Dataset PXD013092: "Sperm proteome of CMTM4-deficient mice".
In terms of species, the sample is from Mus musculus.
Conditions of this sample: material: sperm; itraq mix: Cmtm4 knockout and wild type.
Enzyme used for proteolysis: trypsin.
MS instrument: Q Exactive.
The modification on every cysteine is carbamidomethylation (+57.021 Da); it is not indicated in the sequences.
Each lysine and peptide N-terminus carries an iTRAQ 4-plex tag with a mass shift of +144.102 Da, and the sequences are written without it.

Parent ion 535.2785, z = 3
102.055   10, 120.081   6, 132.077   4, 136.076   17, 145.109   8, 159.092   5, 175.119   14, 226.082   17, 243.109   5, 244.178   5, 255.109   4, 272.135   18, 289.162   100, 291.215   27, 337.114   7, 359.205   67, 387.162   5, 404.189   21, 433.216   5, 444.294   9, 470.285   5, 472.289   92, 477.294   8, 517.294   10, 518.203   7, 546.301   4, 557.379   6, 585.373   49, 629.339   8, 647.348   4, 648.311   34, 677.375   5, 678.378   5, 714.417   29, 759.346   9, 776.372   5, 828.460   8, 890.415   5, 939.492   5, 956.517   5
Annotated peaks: 102.055 [imm E], 145.109 [tag ion], 175.119 [y1], 243.109 [internal-NQ], 244.178 [b1], 272.135 [y2-17], 289.162 [y2], 359.205 [b2], 387.162 [y3-17], 404.189 [y3], 444.294 [a3], 472.289 [b3], 518.203 [y4-17], 557.379 [a4], 585.373 [b4], 648.311 [y5], 714.417 [b5], 759.346 [y6-17], 776.372 [y6], 828.460 [b6], 890.415 [y7], 939.492 [b7-17], 956.517 [b7]
Rank 1: VDILENQLMDNR [0.99]
Mods: only the fixed ones
Monoisotopic mass: 1602.8157 Da
Precursor mass error: -1.3 ppm
Bond coverage: 10 of 11